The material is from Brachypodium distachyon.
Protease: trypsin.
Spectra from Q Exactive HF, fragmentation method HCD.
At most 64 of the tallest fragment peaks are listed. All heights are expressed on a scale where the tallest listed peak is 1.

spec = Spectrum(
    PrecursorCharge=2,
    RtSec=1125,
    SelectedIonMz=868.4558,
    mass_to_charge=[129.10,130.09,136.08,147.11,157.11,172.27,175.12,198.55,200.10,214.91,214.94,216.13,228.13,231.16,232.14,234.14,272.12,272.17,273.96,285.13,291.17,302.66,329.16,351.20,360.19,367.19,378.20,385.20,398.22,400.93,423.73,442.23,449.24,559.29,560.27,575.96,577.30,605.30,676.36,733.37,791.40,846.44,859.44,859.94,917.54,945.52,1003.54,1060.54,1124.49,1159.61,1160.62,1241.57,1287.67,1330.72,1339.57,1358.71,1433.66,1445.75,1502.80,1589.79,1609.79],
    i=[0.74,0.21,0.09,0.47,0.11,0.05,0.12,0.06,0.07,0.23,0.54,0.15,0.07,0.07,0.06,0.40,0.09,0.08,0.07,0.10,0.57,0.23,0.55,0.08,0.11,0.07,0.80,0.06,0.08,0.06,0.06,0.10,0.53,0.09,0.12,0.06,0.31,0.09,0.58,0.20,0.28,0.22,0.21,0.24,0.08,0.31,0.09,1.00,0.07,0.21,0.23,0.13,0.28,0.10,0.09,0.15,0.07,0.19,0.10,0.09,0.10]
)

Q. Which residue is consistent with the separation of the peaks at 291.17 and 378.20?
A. The match is serine (S): gap 87.03, residue mass 87.03.

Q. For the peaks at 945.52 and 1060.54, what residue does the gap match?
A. The difference is 115.02, which corresponds to aspartate (D), residue mass 115.03.

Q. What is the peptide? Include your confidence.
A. RGDLYQLVDVQASGSK - near certain, 99%

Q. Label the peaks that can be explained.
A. 129.10 y1-H2O, 130.09 y1-NH3, 136.08 imm. Y, 147.11 y1, 200.10 QA internal, 216.13 y2-H2O, 228.13 VQ internal, 234.14 y2, 291.17 y3, 329.16 b3, 360.19 y4-H2O, 378.20 y4, 442.23 b4, 449.24 y5, 559.29 y6-H2O, 560.27 y6-NH3, 577.30 y6, 605.30 b5, 676.36 y7, 733.37 b6, 791.40 y8, 846.44 b7, 859.44 p-H2O^2, 859.94 p-NH3^2, 945.52 b8, 1003.54 y10, 1060.54 b9, 1159.61 b10, 1160.62 b10 M+1, 1287.67 b11, 1330.72 a12, 1358.71 b12, 1445.75 b13, 1589.79 b15

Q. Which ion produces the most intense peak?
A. m/z 1060.54 is identified as b9, representing the first 9 residues (RGDLYQLVD), charge 1+.